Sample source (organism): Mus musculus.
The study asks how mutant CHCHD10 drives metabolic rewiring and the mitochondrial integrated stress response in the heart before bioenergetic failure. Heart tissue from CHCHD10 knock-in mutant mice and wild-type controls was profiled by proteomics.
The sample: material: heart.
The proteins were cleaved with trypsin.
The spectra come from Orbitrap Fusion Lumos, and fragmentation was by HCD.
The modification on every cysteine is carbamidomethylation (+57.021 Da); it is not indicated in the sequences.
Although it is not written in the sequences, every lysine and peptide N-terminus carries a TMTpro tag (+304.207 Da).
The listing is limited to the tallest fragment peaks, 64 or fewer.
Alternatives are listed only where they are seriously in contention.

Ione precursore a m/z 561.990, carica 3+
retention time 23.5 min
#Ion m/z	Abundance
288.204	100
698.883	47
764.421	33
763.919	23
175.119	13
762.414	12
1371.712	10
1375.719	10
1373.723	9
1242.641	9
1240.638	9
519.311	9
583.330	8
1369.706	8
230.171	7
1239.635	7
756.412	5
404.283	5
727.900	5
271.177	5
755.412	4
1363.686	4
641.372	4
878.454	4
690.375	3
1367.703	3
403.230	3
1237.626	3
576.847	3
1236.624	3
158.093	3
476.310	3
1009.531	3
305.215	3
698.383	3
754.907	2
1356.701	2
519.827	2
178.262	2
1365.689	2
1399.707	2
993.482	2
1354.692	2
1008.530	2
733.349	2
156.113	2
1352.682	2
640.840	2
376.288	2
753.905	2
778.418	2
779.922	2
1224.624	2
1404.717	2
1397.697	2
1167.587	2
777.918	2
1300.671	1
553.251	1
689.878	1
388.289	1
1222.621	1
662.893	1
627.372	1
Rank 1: VDKSNEDLR
Reliability: very high, 99%
Calculated mass: 1682.9448 Da
Explained intensity: 50%
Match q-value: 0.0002
Ions assigned: y2 (288.204), b7++ (698.883), y1 (175.119), b2 (519.311), y7++ (583.330), b1 (404.283), y2-NH3 (271.177), b6++ (641.372), b7-NH3++ (690.375), y3 (403.230), b5++ (576.847), y1-NH3 (158.093), b3++ (476.310), whole tag (305.215), b4++ (519.827), y6 (733.349), y8++ (640.840), a1 (376.288), b7-H2O++ (689.878)